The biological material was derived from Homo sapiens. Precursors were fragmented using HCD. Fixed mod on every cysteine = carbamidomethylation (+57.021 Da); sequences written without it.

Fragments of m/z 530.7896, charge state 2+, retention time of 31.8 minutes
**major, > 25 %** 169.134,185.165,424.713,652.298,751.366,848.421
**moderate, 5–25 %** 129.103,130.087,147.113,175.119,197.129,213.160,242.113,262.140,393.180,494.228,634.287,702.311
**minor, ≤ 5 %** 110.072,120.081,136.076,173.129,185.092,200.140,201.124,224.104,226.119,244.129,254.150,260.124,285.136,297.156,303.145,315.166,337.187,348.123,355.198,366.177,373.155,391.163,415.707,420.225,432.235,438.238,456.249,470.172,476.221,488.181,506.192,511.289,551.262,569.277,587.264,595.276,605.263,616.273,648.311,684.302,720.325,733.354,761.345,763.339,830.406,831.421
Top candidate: VIPVGTTMDK
Chance of being right: 99%
PTMs: none | Theoretical neutral mass: 1059.5634 Da | Mass error: +1.1 ppm | Intensity explained: 83% | Protein match: Protein artemis (DCLRE1C, Q96SD1) | Residues: 341-350 | Taxon: Homo sapiens | Measured neutral mass: 1059.565 Da
Peaks accounted for:
y(1)-H2O: 129.103
y(1)-NH3: 130.087
y(1): 147.113
internal PV-CO: 169.134
a(2): 185.165
internal PV: 197.129
b(2): 213.160
internal GTT-H2O: 242.113
y(2)-H2O: 244.129
internal PVG: 254.150
internal GTT: 260.124
y(2): 262.140
internal TMD: 348.123
internal PVGT: 355.198
internal GTTM: 391.163
y(3): 393.180
y(8)-H2O(2+): 415.707
y(8)(2+): 424.713
internal PVGTT: 456.249
y(4)-H2O: 476.221
y(4): 494.228
y(5): 595.276
y(6)-H2O: 634.287
y(6): 652.298
y(7)-H2O: 733.354
y(7): 751.366
y(8)-H2O: 830.406
y(8): 848.421